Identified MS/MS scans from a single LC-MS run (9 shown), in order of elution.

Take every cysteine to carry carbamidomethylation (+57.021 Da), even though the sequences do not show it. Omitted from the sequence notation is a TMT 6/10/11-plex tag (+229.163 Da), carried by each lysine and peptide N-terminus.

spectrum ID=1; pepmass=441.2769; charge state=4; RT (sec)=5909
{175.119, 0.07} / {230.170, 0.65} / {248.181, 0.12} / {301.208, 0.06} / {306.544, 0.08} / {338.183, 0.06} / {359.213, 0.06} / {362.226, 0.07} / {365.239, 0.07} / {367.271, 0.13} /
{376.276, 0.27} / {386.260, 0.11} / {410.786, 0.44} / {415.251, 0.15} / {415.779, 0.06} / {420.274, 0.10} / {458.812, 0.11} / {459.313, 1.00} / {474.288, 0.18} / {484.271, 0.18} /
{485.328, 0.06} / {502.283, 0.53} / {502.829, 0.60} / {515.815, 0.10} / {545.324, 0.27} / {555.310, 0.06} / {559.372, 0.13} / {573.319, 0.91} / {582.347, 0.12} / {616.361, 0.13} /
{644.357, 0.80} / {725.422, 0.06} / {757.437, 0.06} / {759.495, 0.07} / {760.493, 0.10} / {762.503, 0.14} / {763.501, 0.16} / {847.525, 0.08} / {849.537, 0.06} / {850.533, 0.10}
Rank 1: AGGSAALSPSKK selected as M+1, 0.99
Species: Homo sapiens
Observed mass: 1761.078 Da (M+1 peak)
Annotation: {"459.313": "y4++", "573.319": "b5+", "644.357": "b6+", "230.170": "whole tag", "502.829": "y5++", "502.283": "b4+", "410.786": "y3++", "545.324": "a5+", "376.276": "y1+", "474.288": "a4+", "484.271": "b4-H2O+", "415.251": "b3+", "616.361": "a6+", "559.372": "y6++", "367.271": "y2++", "306.544": "y4+++", "757.437": "b7+", "301.208": "b1+", "555.310": "b5-H2O+"}

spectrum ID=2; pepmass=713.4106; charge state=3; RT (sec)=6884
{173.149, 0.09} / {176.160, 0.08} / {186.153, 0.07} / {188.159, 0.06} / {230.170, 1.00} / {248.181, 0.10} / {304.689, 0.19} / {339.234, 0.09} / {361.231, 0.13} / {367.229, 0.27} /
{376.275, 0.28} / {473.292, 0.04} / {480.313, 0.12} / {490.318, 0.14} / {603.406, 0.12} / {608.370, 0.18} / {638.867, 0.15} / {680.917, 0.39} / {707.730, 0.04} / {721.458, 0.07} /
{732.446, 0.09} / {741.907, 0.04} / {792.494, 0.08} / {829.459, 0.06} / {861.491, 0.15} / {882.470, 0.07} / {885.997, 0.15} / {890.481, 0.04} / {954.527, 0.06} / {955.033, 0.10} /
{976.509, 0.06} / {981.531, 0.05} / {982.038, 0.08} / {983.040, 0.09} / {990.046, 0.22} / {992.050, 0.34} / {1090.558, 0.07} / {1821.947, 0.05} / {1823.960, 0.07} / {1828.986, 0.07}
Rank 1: HLQLAVRNDEELNK selected as M+1, 0.99
Species: Homo sapiens
Observed mass: 2137.210 Da (M+1 peak)
Annotation: {"230.170": "whole tag", "376.275": "y1+", "367.229": "b1+", "304.689": "b3++", "608.370": "b3+", "885.997": "y13++", "638.867": "b9++", "861.491": "y5+", "490.318": "y2+", "361.231": "b4++", "603.406": "y3+", "480.313": "b2+", "732.446": "y4+", "339.234": "a1+", "792.494": "b5+", "721.458": "b4+", "1090.558": "y7+", "829.459": "y12++", "976.509": "y6+", "473.292": "y2-NH3+"}

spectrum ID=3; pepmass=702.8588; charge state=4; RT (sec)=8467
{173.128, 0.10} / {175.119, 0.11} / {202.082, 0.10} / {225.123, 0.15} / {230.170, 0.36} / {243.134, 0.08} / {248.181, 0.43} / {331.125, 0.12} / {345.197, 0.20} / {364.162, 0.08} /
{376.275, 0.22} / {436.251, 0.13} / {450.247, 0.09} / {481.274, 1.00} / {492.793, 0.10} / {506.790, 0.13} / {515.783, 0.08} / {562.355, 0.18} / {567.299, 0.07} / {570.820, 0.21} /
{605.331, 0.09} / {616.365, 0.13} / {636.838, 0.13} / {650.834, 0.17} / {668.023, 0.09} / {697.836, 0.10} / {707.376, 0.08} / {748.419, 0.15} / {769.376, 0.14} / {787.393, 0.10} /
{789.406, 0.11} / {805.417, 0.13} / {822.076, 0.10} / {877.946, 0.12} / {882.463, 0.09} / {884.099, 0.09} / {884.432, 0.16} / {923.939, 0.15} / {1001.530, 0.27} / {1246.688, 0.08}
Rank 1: DNRGNLLQCICTGN[+0.9840]GRGEWK selected as M+1, 0.90
Species: Homo sapiens
Observed mass: 2807.406 Da (M+1 peak)
Annotation: {"481.274": "y6++", "230.170": "whole tag", "376.275": "y1+", "570.820": "b8++", "345.197": "b1+", "562.355": "y2+", "650.834": "b9++", "748.419": "y4+", "923.939": "b14++", "769.376": "b5-NH3+", "506.790": "b7++", "331.125": "internal TGN[+0.9840]G", "697.836": "y10++", "787.393": "b11++", "882.463": "b6-NH3+", "450.247": "b6++", "707.376": "b10++", "567.299": "y8++"}

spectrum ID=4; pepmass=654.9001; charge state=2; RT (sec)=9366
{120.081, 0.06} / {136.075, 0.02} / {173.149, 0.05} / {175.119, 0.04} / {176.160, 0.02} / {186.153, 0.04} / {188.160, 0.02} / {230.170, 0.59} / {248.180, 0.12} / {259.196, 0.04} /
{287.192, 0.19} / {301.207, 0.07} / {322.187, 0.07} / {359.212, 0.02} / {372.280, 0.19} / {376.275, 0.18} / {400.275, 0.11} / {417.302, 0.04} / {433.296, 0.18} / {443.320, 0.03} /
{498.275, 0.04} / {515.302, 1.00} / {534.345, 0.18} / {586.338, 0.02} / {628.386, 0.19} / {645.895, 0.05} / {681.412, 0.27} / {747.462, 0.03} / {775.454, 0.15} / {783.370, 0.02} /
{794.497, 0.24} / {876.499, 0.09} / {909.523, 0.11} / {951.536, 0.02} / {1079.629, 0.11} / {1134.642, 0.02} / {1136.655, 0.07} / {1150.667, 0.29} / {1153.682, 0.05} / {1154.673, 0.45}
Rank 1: GIDIFTGK, 0.99
Observed mass: 1307.786 Da
Annotation: {"515.302": "b3+", "230.170": "whole tag", "681.412": "y4+", "794.497": "y5+", "287.192": "b1+", "628.386": "b4+", "372.280": "a2+", "376.275": "y1+", "534.345": "y3+", "433.296": "y2+", "775.454": "b5+", "909.523": "y6+", "400.275": "b2+", "876.499": "b6+", "120.081": "imm(F)", "645.895": "prec-H2O++", "259.196": "a1+", "747.462": "a5+"}

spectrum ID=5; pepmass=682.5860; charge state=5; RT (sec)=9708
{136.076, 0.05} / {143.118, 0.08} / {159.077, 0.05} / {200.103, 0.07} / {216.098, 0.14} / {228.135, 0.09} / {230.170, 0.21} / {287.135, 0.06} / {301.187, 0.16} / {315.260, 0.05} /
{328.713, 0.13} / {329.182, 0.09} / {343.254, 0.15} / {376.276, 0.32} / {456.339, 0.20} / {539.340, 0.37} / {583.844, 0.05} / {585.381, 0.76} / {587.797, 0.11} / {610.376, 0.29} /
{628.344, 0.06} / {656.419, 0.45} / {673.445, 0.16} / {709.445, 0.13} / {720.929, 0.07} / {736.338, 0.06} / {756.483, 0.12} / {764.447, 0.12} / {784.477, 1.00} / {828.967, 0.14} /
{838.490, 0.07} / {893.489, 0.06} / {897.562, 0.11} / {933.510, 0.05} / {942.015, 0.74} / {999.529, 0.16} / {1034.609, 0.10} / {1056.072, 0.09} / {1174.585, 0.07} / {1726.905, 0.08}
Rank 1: LLEAQIATGGIIDPEESHRLPVEVAYK selected as M+2, 0.99
Species: Homo sapiens
Observed mass: 3407.894 Da (M+2 peak)
Annotation: {"784.477": "b5+", "585.381": "b3+", "942.015": "y14++", "656.419": "b4+", "539.340": "y2+", "376.276": "y1+", "610.376": "y3+", "230.170": "whole tag", "456.339": "b2+", "999.529": "y15++", "343.254": "b1+", "216.098": "internal TGG", "828.967": "y12++", "709.445": "y4+", "764.447": "y11++", "756.483": "a5+", "897.562": "b6+", "1034.609": "y7+", "228.135": "internal GGI", "1056.072": "y16++", "329.182": "internal TGGI", "200.103": "internal AQ", "838.490": "y5+", "720.929": "y10++", "628.344": "y14+++", "287.135": "internal ATGG", "893.489": "y13++", "736.338": "internal PEESHR", "159.077": "internal TG", "933.510": "y14-NH3++", "136.076": "imm(Y)", "315.260": "a1+"}

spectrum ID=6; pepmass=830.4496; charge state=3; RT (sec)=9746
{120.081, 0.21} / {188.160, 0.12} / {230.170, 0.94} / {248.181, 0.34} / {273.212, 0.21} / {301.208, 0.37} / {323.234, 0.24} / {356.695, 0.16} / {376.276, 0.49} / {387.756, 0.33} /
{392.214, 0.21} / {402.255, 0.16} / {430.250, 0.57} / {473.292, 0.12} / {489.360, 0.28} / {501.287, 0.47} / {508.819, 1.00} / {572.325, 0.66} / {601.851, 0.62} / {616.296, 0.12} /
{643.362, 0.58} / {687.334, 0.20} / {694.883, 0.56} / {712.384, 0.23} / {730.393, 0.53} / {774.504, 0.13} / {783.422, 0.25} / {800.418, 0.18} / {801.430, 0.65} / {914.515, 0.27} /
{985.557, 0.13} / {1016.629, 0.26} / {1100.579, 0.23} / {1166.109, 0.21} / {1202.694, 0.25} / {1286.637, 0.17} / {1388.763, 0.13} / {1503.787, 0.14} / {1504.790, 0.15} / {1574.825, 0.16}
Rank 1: AEAAASALADADADLEERLK selected as M+1, 0.99
Species: Homo sapiens
Observed mass: 2488.327 Da (M+1 peak)
Annotation: {"508.819": "y6++", "230.170": "whole tag", "572.325": "b4+", "801.430": "b7+", "601.851": "y8++", "643.362": "b5+", "430.250": "b2+", "694.883": "y10++", "730.393": "b6+", "376.276": "y1+", "501.287": "b3+", "301.208": "b1+", "387.756": "y4++", "489.360": "y2+", "914.515": "b8+", "1016.629": "y6+", "783.422": "b7-H2O+", "1202.694": "y8+", "323.234": "y3++", "712.384": "b6-H2O+", "1100.579": "b10+", "273.212": "a1+", "1286.637": "b12+", "402.255": "a2+", "1574.825": "y12+", "1504.790": "y11+ isotope", "1503.787": "y11+", "1388.763": "y10+", "985.557": "b9+", "774.504": "y4+", "473.292": "a3+"}

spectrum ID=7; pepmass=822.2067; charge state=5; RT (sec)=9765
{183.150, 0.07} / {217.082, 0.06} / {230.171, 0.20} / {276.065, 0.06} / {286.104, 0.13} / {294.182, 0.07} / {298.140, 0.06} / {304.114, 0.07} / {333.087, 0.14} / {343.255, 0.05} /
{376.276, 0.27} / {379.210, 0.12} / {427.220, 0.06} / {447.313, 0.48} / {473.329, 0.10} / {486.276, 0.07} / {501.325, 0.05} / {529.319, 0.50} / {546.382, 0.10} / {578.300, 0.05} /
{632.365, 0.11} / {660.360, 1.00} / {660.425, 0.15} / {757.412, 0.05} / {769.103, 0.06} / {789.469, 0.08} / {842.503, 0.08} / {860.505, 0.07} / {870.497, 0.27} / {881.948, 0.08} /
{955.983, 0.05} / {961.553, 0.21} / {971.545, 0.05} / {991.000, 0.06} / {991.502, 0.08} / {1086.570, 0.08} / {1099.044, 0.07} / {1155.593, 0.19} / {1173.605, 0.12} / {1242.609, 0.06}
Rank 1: IGEMPLTDSILCDGLTDAFHNCHM[+15.9949]GITAENVAK selected as M+2, 0.85
Species: Homo sapiens
Observed mass: 4105.997 Da (M+2 peak)
Annotation: {"660.360": "b4+", "529.319": "b3+", "447.313": "y2+", "376.276": "y1+", "870.497": "b6+", "961.553": "y7+", "230.171": "whole tag", "1155.593": "b9-H2O+", "660.425": "y4+", "333.087": "internal CDG", "286.104": "internal TDS-H2O", "1173.605": "b9+", "632.365": "a4+", "546.382": "y3+", "789.469": "y5+", "842.503": "a6+", "1086.570": "b8+", "304.114": "internal TDS", "860.505": "y6+", "276.065": "internal CD", "427.220": "internal PLTD", "217.082": "internal TD", "501.325": "a3+", "343.255": "b1+", "971.545": "b7+", "757.412": "b5+"}

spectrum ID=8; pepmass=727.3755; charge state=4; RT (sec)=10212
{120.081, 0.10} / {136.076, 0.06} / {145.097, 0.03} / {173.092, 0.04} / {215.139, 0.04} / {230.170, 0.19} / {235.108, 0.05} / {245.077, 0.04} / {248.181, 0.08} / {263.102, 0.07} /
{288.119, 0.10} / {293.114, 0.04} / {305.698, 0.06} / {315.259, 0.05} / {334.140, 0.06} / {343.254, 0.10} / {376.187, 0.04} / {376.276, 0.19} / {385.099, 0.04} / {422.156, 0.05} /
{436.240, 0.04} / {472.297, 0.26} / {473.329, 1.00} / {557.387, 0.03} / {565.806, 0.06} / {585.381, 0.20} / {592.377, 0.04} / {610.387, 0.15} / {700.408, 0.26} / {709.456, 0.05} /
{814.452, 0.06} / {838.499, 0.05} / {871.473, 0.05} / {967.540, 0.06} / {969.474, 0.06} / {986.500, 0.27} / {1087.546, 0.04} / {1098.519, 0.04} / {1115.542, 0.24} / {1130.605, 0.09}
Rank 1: IEIDNGDELTADFLYEEVHPK selected as M+1, 0.99
Species: Homo sapiens
Observed mass: 2905.473 Da (M+1 peak)
Annotation: {"473.329": "y2+", "986.500": "b7+", "472.297": "b2+", "700.408": "b4+", "1115.542": "b8+", "585.381": "b3+", "230.170": "whole tag", "376.276": "y1+", "610.387": "y3+", "120.081": "imm(F)", "343.254": "b1+", "288.119": "internal TAD", "1130.605": "y7+", "263.102": "internal DF", "136.076": "imm(Y)", "334.140": "internal ADF", "814.452": "b5+", "565.806": "y7++", "305.698": "y3++", "967.540": "y6+", "969.474": "b7-NH3+", "871.473": "b6+", "315.259": "a1+", "422.156": "internal YEE", "709.456": "y4+", "235.108": "internal DF-CO", "838.499": "y5+", "376.187": "internal DFL", "592.377": "y3-H2O+", "1087.546": "a8+", "293.114": "internal YE", "173.092": "internal TA", "245.077": "internal DE", "215.139": "internal LT", "1098.519": "b8-NH3+", "145.097": "internal TA-CO", "557.387": "a3+"}

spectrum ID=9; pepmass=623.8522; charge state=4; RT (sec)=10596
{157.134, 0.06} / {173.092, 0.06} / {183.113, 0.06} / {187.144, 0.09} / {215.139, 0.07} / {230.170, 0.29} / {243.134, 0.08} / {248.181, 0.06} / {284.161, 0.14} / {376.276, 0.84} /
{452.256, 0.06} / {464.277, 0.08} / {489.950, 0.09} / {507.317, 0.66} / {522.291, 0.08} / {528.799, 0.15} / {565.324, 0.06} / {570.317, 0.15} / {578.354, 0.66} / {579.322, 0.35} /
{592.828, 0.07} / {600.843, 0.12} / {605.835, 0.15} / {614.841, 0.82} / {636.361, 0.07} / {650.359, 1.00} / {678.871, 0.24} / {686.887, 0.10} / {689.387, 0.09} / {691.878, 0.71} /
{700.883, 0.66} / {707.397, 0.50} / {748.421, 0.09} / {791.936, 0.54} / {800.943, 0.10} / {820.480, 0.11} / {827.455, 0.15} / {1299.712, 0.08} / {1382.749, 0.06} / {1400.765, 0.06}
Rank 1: DRLLAEETAATISAIEAMK selected as M+1, 0.99
Species: Homo sapiens
Observed mass: 2491.380 Da (M+1 peak)
Annotation: {"650.359": "b10++", "376.276": "y1+", "614.841": "b9++", "691.878": "b11-H2O++", "507.317": "y2+", "578.354": "y3+", "700.883": "b11++", "791.936": "b13-H2O++", "707.397": "y4+", "579.322": "b8++", "230.170": "whole tag", "570.317": "b8-H2O++", "605.835": "b9-H2O++", "528.799": "b7++", "827.455": "b14-H2O++", "820.480": "y5+", "800.943": "b13++", "187.144": "internal TI-CO", "689.387": "y4-H2O+", "748.421": "b12-H2O++", "243.134": "internal IE", "464.277": "b6++", "1299.712": "b10+", "215.139": "internal TI", "173.092": "internal TA", "1400.765": "b11+", "1382.749": "b11-H2O+"}

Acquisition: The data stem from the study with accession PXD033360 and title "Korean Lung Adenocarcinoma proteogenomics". Species sampled: Homo sapiens. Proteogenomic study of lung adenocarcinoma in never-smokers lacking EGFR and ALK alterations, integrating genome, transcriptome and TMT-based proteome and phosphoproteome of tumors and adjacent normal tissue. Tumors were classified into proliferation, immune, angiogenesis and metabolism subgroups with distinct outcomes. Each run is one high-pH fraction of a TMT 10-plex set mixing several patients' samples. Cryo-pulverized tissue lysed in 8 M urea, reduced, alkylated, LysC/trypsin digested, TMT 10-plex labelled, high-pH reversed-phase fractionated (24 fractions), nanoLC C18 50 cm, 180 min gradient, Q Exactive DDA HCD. Sample details: material: lung tissue; clinical group: never-smoker lung adenocarcinoma without EGFR or ALK alteration; extract: tryptic peptides, high-pH reversed-phase fraction, global proteome; fraction: 18. The protease used was trypsin. Recorded with HCD fragmentation (instrument: Q Exactive).